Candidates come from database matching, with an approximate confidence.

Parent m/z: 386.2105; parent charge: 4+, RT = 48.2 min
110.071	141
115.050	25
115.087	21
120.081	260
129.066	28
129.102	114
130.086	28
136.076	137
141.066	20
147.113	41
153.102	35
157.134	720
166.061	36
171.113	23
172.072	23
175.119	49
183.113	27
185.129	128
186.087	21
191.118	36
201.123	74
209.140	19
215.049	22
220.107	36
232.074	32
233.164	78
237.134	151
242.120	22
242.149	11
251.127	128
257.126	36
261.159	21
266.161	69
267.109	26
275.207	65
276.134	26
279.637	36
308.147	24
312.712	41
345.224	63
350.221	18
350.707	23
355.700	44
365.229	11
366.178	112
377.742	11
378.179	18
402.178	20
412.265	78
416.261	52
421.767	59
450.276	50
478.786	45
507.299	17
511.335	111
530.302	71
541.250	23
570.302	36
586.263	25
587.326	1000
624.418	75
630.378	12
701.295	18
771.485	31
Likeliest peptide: VHEYGGGAFLVHKK
Certainty: 0.99
Alternative assignments: none close
Modified residues: none | Formula: C72H108N20O18 | Monoisotopic mass: 1540.8150 Da | Backbone bonds with an ion: 12 of 13 | Order taken from the database: V1-H2
Explained peaks:
110.071	141 "H immonium"
115.050	25 "n/a"
115.087	21 "n/a"
120.081	260 "F immonium"
129.066	28 "n/a"
129.102	114 "y1-H2O+"
130.086	28 "y1-NH3+"
136.076	137 "Y immonium"
141.066	20 "n/a"
147.113	41 "y1+"
153.102	35 "n/a"
157.134	720 "n/a"
166.061	36 "n/a"
171.113	23 "n/a"
172.072	23 "GGG internal"
175.119	49 "n/a"
183.113	27 "n/a"
185.129	128 "n/a"
186.087	21 "GGA internal"
191.118	36 "n/a"
201.123	74 "n/a"
209.140	19 "a2+"
215.049	22 "n/a"
220.107	36 "n/a"
232.074	32 "n/a"
233.164	78 "n/a"
237.134	151 "b2+"
242.120	22 "n/a"
242.149	11 "n/a"
251.127	128 "n/a"
257.126	36 "n/a"
261.159	21 "n/a"
266.161	69 "n/a"
267.109	26 "n/a"
275.207	65 "y2+"
276.134	26 "GAF internal"
279.637	36 "n/a"
308.147	24 "n/a"
312.712	41 "y5++"
345.224	63 "n/a"
350.221	18 "LVH internal"
350.707	23 "n/a"
355.700	44 "n/a"
365.229	11 "VHK internal"
366.178	112 "b3+"
377.742	11 "n/a"
378.179	18 "n/a"
402.178	20 "n/a"
412.265	78 "y3+"
416.261	52 "n/a"
421.767	59 "y7++"
450.276	50 "y8++"
478.786	45 "y9++"
507.299	17 "y10++"
511.335	111 "y4+"
530.302	71 "n/a"
541.250	23 "n/a"
570.302	36 "n/a"
586.263	25 "b5+"
587.326	1000 "n/a"
624.418	75 "y5+"
630.378	12 "n/a"
701.295	18 "n/a"
771.485	31 "y6+"

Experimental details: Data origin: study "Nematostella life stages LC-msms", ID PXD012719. Organism: Nematostella vectensis. For digestion, trypsin was used. The spectra come from Q Exactive, and fragmentation was by HCD.